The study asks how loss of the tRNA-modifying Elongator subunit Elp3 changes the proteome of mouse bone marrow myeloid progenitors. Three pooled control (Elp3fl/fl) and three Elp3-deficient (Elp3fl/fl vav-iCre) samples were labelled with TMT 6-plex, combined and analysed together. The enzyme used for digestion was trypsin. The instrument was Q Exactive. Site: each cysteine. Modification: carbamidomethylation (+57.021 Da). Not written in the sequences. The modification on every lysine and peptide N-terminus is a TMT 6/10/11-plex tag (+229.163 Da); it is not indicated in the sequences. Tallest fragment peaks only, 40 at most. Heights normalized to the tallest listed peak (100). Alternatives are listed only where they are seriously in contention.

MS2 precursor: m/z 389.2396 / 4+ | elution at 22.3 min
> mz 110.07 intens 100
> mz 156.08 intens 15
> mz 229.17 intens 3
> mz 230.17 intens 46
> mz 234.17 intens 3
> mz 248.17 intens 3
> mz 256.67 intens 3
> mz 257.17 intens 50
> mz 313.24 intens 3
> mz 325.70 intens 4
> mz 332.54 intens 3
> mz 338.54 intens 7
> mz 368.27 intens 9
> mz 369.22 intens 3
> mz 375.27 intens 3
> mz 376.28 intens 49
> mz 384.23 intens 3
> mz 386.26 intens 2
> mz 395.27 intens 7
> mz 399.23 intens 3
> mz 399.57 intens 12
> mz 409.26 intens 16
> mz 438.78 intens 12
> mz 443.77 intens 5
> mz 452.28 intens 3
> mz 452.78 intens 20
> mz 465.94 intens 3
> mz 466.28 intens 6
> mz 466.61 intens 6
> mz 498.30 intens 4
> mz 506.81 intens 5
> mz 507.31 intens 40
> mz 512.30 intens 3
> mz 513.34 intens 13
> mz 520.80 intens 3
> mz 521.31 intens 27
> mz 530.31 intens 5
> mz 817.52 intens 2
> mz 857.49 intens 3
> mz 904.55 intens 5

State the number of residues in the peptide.
Its length is 7 residues.

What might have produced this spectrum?
1. KTESHHK [probable]

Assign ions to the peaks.
ion	m/z
imm. H	110.07
whole tag	230.17
y_2++	257.17
y_3++	325.70
y_4++	369.22
y_1	376.28
b_3++	409.26
b_4-H2O++	443.77
b_4++	452.78
b_5-H2O++	512.30
y_2	513.34
b_5++	521.31
b_3	817.52
b_4	904.55

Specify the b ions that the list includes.
b3, b4 and b5.

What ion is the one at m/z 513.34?
m/z 513.34 represents y_2, namely the last 2 residues (HK), charge 1+.

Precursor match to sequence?
We calculate m/z 389.2396, so the error is -0.1 ppm.